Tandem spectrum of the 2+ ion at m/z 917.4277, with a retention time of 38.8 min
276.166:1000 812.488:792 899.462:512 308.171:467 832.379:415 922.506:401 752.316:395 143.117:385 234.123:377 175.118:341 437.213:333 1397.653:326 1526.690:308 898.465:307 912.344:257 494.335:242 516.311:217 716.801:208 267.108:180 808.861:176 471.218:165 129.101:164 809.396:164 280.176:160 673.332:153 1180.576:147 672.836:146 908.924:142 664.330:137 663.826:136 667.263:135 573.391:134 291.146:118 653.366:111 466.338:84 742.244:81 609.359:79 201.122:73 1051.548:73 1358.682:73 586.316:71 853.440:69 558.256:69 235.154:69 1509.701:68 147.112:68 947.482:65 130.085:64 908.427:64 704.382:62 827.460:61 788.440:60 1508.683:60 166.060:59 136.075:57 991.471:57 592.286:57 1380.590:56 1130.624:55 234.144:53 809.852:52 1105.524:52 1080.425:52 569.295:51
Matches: {"[Carbamidomethyl]-IHEGC[Carbamidomethyl]EEPATHNALAK": "about even", "IH[Carbamidomethyl]EGC[Carbamidomethyl]EEPATHNALAK": "less likely"}
Ions assigned for the first candidate:
276.166:1000(?) 812.488:792(?) 899.462:512(?) 308.171:467(b2) 832.379:415(y15²⁺) 922.506:401(y9) 752.316:395(b13²⁺) 143.117:385(a1) 234.123:377(?) 175.118:341(?) 437.213:333(b3) 1397.653:326(y13) 1526.690:308(y14) 898.465:307(?) 912.344:257(b7) 494.335:242(?) 516.311:217(y5) 716.801:208(b12²⁺) 267.108:180(internal-HE) 808.861:176(b14²⁺) 471.218:165(?) 129.101:164(y1-H2O) 809.396:164(?) 280.176:160(a2) 673.332:153(?) 1180.576:147(y11) 672.836:146(?) 908.924:142(p-NH3²⁺) 664.330:137(?) 663.826:136(?) 667.263:135(?) 573.391:134(?) 291.146:118(?) 653.366:111(y6) 466.338:84(?) 742.244:81(?) 609.359:79(?) 201.122:73(y2-NH3) 1051.548:73(y10) 1358.682:73(?) 586.316:71(?) 853.440:69(?) 558.256:69(?) 235.154:69(?) 1509.701:68(?) 147.112:68(y1) 947.482:65(?) 130.085:64(y1-NH3) 908.427:64(p-H2O²⁺) 704.382:62(?) 827.460:61(?) 788.440:60(?) 1508.683:60(y14-H2O) 166.060:59(?) 136.075:57(?) 991.471:57(?) 592.286:57(?) 1380.590:56(?) 1130.624:55(?) 234.144:53(?) 809.852:52(?) 1105.524:52(?) 1080.425:52(b9) 569.295:51(?)

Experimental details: Species sampled: Mus musculus. Sample details: genotype: wild type. The peptides result from digestion with trypsin. Data were collected with HCD fragmentation on Q Exactive Plus.